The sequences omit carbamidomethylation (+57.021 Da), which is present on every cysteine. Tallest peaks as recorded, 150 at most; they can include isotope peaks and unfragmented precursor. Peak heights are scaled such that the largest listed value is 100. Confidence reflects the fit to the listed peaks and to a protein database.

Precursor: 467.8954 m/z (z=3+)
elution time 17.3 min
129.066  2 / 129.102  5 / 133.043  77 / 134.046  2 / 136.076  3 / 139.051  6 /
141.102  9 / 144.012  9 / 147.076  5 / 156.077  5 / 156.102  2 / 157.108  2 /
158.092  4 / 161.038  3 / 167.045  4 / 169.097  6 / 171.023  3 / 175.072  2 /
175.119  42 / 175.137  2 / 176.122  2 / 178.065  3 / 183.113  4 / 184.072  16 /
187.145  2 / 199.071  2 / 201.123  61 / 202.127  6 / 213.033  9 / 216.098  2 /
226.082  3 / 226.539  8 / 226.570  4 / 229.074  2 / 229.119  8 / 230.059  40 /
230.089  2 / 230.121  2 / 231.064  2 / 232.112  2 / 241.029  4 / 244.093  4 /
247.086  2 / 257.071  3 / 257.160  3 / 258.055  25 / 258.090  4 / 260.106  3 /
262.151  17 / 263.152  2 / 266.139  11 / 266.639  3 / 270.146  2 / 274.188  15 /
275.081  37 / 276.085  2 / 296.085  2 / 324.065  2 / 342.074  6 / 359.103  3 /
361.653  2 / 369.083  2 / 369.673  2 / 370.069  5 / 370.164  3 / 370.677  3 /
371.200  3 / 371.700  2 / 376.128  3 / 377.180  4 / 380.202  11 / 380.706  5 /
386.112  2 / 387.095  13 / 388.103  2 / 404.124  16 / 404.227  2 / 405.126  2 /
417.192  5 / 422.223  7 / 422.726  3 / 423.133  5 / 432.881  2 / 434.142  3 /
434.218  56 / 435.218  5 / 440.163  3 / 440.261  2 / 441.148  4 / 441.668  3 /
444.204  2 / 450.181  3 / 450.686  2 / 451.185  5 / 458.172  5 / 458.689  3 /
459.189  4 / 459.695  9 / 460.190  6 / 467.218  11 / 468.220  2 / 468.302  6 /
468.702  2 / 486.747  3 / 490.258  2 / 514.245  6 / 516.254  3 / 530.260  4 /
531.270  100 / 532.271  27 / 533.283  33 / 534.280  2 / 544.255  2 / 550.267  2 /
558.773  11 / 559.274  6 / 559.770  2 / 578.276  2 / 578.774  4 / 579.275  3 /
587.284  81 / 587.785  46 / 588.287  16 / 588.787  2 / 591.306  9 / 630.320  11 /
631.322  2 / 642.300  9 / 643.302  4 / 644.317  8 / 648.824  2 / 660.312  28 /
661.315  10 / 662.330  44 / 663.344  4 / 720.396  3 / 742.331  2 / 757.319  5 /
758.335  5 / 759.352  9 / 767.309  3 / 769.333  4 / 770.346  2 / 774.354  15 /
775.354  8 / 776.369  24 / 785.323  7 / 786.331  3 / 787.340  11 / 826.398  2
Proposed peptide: DLGGSEGRPEATGR - secure
PTMs: none; Calculated monoisotopic mass: 1400.6644 Da; Precursor error: -0.0 ppm; Explained intensity: 24%; Bonds covered: 8 of 13; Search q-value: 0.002; From protein: Glutamate dehydrogenase (CBS1_04315, A0ABX5QRC7); Location: 187-200; Order not fixed by the main ion series: D1-L2, G7-R8, P9-E10, A11-G13
Peak assignments: 157.11 [y1-H2O], 158.09 [y1-NH3], 175.12 [y1], 176.12 [y1 M+1], 201.12 [a2], 202.13 [a2 M+1], 229.12 [b2], 230.12 [b2 M+1], 404.23 [y4], 422.22 [y8++], 422.73 [y8++ M+1], 486.75 [y9++], 530.26 [y10++], 558.77 [y11++], 559.27 [y11++ M+1], 559.77 [y11++ M+2], 578.28 [y12-H2O++], 578.77 [y12-NH3++], 579.28 [y12-NH3++ M+1], 587.28 [y12++], 587.79 [y12++ M+1], 588.29 [y12++ M+2], 588.79 [y12++ M+3], 630.32 [y6], 631.32 [y6 M+1]

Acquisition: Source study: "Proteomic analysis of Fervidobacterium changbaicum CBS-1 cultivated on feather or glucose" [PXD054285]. This one is from Fervidobacterium changbaicum. Experimental condition: strain: CBS-1; genome: CP026721. Enzyme used for proteolysis: trypsin. Instrument | Orbitrap Exploris 480.